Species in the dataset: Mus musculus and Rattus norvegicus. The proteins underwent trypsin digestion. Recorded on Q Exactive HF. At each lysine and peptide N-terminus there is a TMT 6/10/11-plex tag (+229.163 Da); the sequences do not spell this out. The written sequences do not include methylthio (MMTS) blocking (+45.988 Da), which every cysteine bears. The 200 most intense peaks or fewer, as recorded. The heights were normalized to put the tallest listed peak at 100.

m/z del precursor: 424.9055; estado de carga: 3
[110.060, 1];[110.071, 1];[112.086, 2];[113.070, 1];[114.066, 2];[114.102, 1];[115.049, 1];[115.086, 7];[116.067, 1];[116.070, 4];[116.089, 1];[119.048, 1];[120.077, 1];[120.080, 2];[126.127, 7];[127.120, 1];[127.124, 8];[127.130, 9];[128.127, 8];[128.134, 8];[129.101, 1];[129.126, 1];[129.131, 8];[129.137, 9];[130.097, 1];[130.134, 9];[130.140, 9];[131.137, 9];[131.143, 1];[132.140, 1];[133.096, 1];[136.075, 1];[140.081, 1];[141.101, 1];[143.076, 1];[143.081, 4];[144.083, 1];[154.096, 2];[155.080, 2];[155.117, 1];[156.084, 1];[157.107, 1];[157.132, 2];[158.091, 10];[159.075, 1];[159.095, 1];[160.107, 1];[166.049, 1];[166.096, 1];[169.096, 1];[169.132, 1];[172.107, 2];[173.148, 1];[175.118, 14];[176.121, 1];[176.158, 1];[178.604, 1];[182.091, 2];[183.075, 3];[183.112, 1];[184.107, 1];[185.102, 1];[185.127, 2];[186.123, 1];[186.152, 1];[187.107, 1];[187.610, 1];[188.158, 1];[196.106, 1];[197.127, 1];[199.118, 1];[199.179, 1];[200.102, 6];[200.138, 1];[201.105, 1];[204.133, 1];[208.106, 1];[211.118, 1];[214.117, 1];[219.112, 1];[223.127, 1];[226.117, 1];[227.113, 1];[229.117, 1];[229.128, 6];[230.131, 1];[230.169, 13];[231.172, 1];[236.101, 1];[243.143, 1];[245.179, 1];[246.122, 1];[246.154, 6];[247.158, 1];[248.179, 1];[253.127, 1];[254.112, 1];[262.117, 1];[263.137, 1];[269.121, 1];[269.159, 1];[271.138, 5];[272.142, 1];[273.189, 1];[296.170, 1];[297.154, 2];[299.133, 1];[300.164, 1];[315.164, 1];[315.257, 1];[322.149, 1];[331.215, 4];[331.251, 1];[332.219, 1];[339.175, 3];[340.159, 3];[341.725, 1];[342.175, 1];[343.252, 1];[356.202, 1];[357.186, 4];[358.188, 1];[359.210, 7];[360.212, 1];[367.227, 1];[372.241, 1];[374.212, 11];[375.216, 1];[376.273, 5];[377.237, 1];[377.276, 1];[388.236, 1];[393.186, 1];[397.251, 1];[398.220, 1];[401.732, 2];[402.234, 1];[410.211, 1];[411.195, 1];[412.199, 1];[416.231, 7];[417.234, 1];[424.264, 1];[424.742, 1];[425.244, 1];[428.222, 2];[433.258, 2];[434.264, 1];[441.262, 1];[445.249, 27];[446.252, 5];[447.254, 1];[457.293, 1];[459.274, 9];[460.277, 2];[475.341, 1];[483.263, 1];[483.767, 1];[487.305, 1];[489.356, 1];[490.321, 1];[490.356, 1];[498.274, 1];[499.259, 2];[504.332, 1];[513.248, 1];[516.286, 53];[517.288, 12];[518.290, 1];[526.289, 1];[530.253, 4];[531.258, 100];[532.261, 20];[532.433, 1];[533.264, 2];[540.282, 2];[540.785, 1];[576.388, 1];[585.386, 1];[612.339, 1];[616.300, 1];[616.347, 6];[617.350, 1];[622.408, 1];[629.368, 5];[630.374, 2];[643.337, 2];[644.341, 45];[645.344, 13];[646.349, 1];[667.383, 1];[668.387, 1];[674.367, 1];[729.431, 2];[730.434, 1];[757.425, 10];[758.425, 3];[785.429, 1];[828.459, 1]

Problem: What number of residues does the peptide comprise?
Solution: It has 10 residues.

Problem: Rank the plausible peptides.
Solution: EGDLLAAQAR (prob. 99%)

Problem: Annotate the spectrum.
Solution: {"175.118": "y1 +R", "246.154": "y2 +A", "374.212": "y3 +Q", "445.249": "y4 +A", "223.127": "y4^2+", "516.286": "y5 +A", "629.368": "y6 +L", "359.210": "b1 +E", "416.231": "b2 +G", "531.258": "b3 +D", "644.341": "b4 +L", "757.425": "b5 +L", "828.459": "b6 +A", "157.107": "y1-18", "158.091": "y1-17", "229.128": "y2-17", "356.202": "y3-18", "357.186": "y3-17", "428.222": "y4-17", "499.259": "y5-17", "612.339": "y6-17", "398.220": "b2-18", "513.248": "b3-18", "331.215": "a1", "388.236": "a2", "616.347": "a4", "729.431": "a5", "115.086": "int(AA-28)", "143.081": "int(AA)", "157.132": "int(LA-28)", "172.107": "int(AQ-28)", "185.127": "int(LA)", "200.102": "int(AQ)", "229.117": "int(DL)", "271.138": "int(AAQ)", "342.175": "int(AAQA)", "112.086": "imm R-17", "230.169": "cleaved tag", "126.127": "tag reporter", "127.120": "tag reporter", "127.124": "tag reporter", "127.130": "tag reporter", "128.127": "tag reporter", "128.134": "tag reporter", "129.126": "tag reporter", "129.131": "tag reporter", "129.137": "tag reporter", "130.134": "tag reporter", "130.140": "tag reporter", "131.137": "tag reporter", "131.143": "tag reporter", "116.089": "int(AA-28) isotope", "132.140": "tag reporter isotope", "144.083": "int(AA) isotope", "159.095": "y1-17 isotope", "176.121": "y1 isotope", "201.105": "int(AQ) isotope", "230.131": "y2-17 isotope", "231.172": "cleaved tag isotope", "247.158": "y2 isotope", "272.142": "int(AAQ) isotope", "332.219": "a1 isotope", "358.188": "y3-17 isotope", "360.212": "b1 isotope", "375.216": "y3 isotope", "417.234": "b2 isotope", "446.252": "y4 isotope", "447.254": "y4 2nd isotope", "517.288": "y5 isotope", "518.290": "y5 2nd isotope", "532.261": "b3 isotope", "533.264": "b3 2nd isotope", "617.350": "a4 isotope", "630.374": "y6 isotope", "645.344": "b4 isotope", "646.349": "b4 2nd isotope", "730.434": "a5 isotope", "758.425": "b5 isotope"}

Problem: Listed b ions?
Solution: b1, b2, b3, b4, b5 and b6.

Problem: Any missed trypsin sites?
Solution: None.